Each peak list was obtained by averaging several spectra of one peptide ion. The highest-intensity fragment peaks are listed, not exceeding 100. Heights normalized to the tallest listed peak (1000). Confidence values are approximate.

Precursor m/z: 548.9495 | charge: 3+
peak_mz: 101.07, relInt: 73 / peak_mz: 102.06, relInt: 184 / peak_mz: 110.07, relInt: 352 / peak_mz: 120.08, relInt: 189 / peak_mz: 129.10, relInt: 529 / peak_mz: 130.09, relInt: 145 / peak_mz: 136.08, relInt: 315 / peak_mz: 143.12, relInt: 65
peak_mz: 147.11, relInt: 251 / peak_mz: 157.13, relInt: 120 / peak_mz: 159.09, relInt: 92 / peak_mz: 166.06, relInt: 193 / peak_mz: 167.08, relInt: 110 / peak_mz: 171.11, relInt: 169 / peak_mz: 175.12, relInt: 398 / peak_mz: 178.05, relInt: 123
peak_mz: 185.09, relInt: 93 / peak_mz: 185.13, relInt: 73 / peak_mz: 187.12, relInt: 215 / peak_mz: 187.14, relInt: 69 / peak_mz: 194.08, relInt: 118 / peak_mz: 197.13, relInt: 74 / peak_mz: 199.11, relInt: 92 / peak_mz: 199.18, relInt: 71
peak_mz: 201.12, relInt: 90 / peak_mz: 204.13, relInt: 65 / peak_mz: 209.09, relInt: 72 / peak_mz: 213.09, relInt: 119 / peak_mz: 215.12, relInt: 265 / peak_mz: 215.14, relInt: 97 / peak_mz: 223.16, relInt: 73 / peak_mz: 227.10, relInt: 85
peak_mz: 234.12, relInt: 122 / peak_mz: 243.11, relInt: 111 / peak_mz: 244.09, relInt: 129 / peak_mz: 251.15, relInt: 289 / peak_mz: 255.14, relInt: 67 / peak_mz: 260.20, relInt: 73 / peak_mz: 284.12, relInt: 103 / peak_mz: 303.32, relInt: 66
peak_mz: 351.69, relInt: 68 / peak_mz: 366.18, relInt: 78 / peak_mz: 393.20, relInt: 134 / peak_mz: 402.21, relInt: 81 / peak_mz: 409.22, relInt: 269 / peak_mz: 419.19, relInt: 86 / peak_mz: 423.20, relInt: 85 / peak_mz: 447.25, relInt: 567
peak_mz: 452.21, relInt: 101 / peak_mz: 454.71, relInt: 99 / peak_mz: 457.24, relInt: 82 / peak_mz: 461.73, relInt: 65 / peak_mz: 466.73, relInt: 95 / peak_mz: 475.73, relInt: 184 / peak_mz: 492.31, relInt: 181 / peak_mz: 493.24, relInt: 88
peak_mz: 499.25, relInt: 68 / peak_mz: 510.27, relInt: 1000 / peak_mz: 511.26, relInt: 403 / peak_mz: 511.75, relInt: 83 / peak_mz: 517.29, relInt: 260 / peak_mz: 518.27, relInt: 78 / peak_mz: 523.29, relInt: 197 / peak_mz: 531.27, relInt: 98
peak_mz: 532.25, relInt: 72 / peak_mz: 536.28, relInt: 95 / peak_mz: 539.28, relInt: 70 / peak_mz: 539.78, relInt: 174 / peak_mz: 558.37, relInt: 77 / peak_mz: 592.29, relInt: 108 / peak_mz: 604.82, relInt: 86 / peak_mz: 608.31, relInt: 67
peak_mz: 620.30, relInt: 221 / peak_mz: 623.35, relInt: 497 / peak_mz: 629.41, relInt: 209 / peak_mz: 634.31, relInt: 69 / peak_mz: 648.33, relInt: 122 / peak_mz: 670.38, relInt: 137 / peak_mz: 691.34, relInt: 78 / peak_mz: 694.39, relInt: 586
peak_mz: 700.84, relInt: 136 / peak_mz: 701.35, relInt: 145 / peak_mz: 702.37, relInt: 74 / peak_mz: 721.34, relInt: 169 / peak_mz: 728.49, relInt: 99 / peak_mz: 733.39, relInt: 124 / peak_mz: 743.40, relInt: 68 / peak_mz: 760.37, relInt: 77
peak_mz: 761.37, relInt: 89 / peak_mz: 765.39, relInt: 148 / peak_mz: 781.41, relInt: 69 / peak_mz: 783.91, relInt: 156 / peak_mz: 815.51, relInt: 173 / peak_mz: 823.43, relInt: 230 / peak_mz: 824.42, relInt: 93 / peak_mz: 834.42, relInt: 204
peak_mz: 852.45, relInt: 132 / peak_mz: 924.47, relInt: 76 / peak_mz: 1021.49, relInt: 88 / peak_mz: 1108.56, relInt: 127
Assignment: IHDK[Carbamyl]PSTEAITSFR
Confidence: 0.99
Next best: -
PTMs: carbamylation on K4; Molecular formula: C71H113N21O24; Share of listed intensity explained: 32%; Protein's organism: Escherichia coli; Order not shown by the fragments: P5-S6, S12-F13
Fragment ions: 102.06 Imm-E, 110.07 Imm-H, 120.08 Imm-F, 175.12 y1, 223.16 a2, 251.15 b2, 366.18 b3, 409.22 y3, 457.24 internal K[Carbamyl]PST, 493.24 y4-NH3, 510.27 y4, 511.26 y13+++, 511.75 b9++, 623.35 y5, 694.39 y6, 823.43 y7, 924.47 y8, 1108.56 y10

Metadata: Source organism: Escherichia coli. The data were collected using HCD fragmentation.